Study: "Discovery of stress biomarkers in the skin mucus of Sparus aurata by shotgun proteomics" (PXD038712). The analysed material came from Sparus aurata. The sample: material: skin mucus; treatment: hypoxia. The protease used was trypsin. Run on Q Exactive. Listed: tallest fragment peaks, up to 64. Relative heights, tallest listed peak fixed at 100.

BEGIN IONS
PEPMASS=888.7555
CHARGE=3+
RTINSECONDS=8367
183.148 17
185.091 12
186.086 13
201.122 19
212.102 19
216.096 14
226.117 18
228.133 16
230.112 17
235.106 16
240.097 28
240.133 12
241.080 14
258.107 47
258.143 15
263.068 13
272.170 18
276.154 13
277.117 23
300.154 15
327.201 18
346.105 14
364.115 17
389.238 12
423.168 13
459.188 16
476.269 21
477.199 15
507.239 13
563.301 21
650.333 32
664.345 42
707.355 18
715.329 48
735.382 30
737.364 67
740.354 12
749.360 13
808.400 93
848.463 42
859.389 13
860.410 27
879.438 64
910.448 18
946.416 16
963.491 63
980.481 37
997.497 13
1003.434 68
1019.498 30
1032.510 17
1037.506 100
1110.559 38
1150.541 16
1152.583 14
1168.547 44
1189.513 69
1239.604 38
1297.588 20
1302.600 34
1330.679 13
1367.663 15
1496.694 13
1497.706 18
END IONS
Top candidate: KLC[Carbamidomethyl]YVALDFEQEMGTAASSSSLEK (prob. 99%)
Molecular formula: C114H182N28O41S2 | Error: -0.4 ppm | Intensity explained: 62% | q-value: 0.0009 | Observed mass: 2663.245 Da | Specificity: one end was not made by the enzyme | Order not fixed by the main ion series: K1-V5, E23-K24
Peak assignments:
m/z 276.15: y2 +EK
m/z 389.24: y3 +L
m/z 476.27: y4 +S
m/z 563.30: y5 +S
m/z 650.33: y6 +S
m/z 737.36: y7 +S
m/z 808.40: y8 +A
m/z 879.44: y9 +A
m/z 980.48: y10 +T
m/z 1037.51: y11 +G
m/z 1168.55: y12 +M
m/z 1297.59: y13 +E
m/z 664.35: b5
m/z 735.38: b6 +A
m/z 848.46: b7 +L
m/z 963.49: b8 +D
m/z 1110.56: b9 +F
m/z 1239.60: b10 +E
m/z 1367.66: b11 +Q
m/z 1496.69: b12 +E
m/z 258.14: y2-18
m/z 1019.50: y11-18
m/z 1150.54: y12-18
m/z 201.12: int(SL)
m/z 212.10: int(GTA-18)
m/z 230.11: int(GTA)
m/z 240.10: int(EQ-18)
m/z 258.11: int(EQ)
m/z 277.12: int(FE)
m/z 300.15: int(ALD)
m/z 423.17: int(C[Carbamidomethyl]YV)
m/z 1497.71: b12 iso1